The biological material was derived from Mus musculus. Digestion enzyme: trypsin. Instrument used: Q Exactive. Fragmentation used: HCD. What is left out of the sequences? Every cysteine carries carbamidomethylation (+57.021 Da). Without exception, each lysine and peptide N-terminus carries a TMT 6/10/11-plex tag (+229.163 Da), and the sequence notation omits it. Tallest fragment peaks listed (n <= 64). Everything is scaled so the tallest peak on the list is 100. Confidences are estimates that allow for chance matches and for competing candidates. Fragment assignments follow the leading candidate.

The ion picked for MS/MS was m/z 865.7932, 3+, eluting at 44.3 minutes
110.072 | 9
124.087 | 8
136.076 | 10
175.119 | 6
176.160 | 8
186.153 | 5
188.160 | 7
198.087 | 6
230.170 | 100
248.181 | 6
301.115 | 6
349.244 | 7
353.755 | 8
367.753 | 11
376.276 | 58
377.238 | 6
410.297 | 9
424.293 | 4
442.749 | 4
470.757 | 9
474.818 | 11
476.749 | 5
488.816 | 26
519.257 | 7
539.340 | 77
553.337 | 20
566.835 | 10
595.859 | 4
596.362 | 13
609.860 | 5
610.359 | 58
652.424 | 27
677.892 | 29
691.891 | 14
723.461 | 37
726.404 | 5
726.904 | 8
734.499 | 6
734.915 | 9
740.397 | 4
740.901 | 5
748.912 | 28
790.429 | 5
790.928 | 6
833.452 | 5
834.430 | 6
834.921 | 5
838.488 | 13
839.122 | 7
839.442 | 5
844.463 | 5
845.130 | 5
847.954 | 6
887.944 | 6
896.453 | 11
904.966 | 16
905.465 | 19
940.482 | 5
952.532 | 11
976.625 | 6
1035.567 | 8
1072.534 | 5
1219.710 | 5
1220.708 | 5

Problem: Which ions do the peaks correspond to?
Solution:
376.28 y1
539.34 y2
652.42 y3
723.46 y4
838.49 y5
952.53 y6
377.24 b1
734.50 b2
367.75 b2^2
424.29 b3^2
976.63 b4
488.82 b4^2
553.34 b5^2
1219.71 b6
610.36 b6^2
691.89 b7^2
748.91 b8^2
1035.57 y7-CH4SO
740.40 b8-NH3^2
349.24 a1
844.46 p-CH4SO^3
301.12 internal NDA
136.08 immonium Y
230.17 whole tag
740.90 b8-NH3^2 13C
1220.71 b6 13C

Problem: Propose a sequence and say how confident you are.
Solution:
- FKLEENYNM(ox)NDALYK: 90%

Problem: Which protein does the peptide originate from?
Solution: Serpin B6 (Serpinb6, Q60854), residues 276 to 290; it is shared, with other genes numbering 1.